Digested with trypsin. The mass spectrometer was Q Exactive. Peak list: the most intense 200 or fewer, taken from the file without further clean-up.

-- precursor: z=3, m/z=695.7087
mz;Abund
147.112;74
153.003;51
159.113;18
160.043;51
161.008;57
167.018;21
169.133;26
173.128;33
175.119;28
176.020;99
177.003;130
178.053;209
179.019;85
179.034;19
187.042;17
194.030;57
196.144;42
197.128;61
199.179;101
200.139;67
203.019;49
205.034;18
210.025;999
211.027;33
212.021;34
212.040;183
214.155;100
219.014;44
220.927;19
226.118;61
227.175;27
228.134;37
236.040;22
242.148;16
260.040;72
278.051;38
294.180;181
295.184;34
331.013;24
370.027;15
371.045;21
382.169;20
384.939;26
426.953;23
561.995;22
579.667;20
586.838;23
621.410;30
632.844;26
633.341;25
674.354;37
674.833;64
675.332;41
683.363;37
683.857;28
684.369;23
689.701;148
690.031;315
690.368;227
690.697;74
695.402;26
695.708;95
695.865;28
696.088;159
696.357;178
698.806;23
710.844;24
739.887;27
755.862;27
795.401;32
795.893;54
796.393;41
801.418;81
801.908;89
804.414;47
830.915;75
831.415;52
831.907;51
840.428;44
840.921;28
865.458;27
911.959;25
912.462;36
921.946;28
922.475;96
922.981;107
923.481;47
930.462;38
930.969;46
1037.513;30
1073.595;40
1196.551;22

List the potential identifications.
QINKPRPVDDSDLEAIFK
Probability: 90%

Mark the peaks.
y1	147.112
a2	214.155
b2	242.148
y2	294.180
y2 iso1	295.184
y12++	674.833
y12++ iso1	675.332
precursor-H2O+++	689.701
precursor-NH3+++	690.031
precursor-NH3+++ iso1	690.368
precursor-NH3+++ iso2	690.697
b13++	739.887
b14-H2O++	795.401
b14-NH3++	795.893
b14-NH3++ iso1	796.393
y14++	801.418
b14++	804.414
b15-H2O++	830.915
b15-H2O++ iso1	831.415
y15++	865.458
y8	922.475
y8 iso1	923.481
y9	1037.513